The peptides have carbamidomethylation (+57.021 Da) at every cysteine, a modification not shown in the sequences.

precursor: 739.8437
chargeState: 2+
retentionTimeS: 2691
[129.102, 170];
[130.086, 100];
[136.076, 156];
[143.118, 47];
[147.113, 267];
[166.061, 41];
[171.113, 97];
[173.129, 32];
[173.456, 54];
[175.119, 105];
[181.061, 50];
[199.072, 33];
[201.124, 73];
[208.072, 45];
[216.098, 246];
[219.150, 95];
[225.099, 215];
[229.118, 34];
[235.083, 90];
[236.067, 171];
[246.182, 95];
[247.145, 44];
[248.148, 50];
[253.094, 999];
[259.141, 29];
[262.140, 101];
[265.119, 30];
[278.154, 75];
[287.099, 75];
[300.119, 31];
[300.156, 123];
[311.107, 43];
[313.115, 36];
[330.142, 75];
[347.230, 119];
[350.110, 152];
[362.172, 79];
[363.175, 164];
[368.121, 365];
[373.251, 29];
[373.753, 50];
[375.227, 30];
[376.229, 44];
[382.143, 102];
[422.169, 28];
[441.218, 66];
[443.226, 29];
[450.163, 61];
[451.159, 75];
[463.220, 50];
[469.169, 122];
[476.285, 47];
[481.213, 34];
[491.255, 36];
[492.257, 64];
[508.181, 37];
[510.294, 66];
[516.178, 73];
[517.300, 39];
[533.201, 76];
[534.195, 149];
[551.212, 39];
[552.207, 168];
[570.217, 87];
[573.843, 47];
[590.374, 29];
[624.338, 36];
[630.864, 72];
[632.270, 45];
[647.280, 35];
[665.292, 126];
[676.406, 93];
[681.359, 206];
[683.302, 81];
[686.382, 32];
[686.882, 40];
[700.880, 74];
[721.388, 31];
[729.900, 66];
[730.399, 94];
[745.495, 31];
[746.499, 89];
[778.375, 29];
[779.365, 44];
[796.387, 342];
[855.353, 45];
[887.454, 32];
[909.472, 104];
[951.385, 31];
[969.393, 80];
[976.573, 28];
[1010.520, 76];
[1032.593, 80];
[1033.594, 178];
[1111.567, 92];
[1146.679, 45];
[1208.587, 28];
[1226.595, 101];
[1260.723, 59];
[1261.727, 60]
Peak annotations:
147.113	y1 +K
246.182	y2 +V
347.230	y3 +T
510.294	y4 +Y
624.338	y5 +N
681.359	y6 +G
796.387	y7 +N(deam)
909.472	y8 +I
1010.520	y9 +T
1111.567	y10 +T
1226.595	y11 +D
253.094	b2 +DH
368.121	b3 +D
469.169	b4 +T
570.217	b5 +T
683.302	b6 +I
855.353	b8 +N(deam)G
969.393	b9 +N
129.102	y1-18
130.086	y1-17
778.375	y7-18
779.365	y7-17
1208.587	y11-18
235.083	b2-18
350.110	b3-18
451.159	b4-18
552.207	b5-18
665.292	b6-18
951.385	b9-18
225.099	a2
173.129	int. TV-28
201.124	int. TV
229.118	int. IN(deam)
265.119	int. YT
287.099	int. N(deam)GN
450.163	int. N(deam)GNY
136.076	imm Y
Leading candidate: DHDTTIN(deam)GNYTVK
Reliability: 99%
Mods: deamidation on N7; Elemental formula: C62H95N17O25; Theoretical neutral mass: 1477.6685 Da; Precursor error: +2.9 ppm; Explained intensity: 55%; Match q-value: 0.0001; Protein: Autotransporter beta-domain protein (HMPREF0397_0697, D5RBW2); Protein's organism: Fusobacterium nucleatum; Measured neutral mass: 1477.673 Da

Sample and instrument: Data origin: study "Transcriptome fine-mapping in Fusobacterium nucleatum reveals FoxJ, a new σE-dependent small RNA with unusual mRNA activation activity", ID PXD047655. Organism of origin: Fusobacterium nucleatum subsp. nucleatum ATCC 23726. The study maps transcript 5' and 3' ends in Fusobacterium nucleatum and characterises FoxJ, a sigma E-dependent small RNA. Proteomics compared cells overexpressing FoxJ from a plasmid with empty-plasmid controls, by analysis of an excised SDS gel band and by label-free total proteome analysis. Experimental condition: strain: ATCC 23726; material: cells; genome: NZ_CP028109.1. The proteins had been digested by trypsin. How were the spectra acquired? On Orbitrap Fusion, using HCD.